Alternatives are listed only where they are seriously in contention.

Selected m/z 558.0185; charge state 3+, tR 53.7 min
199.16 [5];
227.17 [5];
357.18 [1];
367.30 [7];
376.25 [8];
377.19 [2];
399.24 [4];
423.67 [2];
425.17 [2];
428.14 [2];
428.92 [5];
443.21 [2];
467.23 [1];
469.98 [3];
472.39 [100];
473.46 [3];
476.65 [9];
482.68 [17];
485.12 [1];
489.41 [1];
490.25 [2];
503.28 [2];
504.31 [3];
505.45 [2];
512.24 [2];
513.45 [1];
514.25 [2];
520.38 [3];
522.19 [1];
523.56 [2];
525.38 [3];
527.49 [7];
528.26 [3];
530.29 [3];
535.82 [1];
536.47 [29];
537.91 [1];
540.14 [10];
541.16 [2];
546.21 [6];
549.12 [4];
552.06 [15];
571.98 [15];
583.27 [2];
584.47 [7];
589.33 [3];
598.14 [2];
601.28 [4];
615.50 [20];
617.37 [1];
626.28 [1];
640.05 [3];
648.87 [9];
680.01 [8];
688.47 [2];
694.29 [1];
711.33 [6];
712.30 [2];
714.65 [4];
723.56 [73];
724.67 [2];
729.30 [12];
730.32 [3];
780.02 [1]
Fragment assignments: 376.25 y1 +K[TMT6plex], 472.39 y4^2 +PLK[TMT6plex], 536.47 y5^2 +Q, 571.98 y6^2 +A, 615.50 y7^2 +S, 680.01 y8^2 +E, 723.56 y9^2 +S, 482.68 y9^3, 227.17 b2 +LL, 443.21 b4 +SE, 530.29 b5 +S, 601.28 b6 +A, 729.30 b7 +Q, 648.87 b10^2 +PLK[TMT6plex], 425.17 b4-H2O, 199.16 a2, 552.06 prec-H2O^3, 377.19 y1 isotope, 730.32 b7 isotope
Likeliest peptide: LLSESAQPLK[TMT6plex]K[TMT6plex] (99%)
PTMs: a TMT 6/10/11-plex tag on K10 and a TMT 6/10/11-plex tag on K11
Error: +0.0 ppm
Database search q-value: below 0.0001
Taxon: Homo sapiens

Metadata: In terms of species, the sample is from Homo sapiens. Live SH-SY5Y cells treated with probe (5 µM) ± competitor (25 µM) 30 min; lysis, CuAAC click to biotin-azide, MeOH/CHCl3 precipitation, reduction/alkylation, streptavidin enrichment, on-bead trypsin digestion, TMT labelling, fractionation; Orbitrap Fusion Lumos. Recorded for this sample: strain: SH-SY5Y; material: cell lysate; extract: streptavidin enrichment of probe-labelled proteins. Digestion enzyme: trypsin. Measured on Orbitrap Fusion Lumos (CID). The fragment scans are low resolution (about ±0.5 m/z).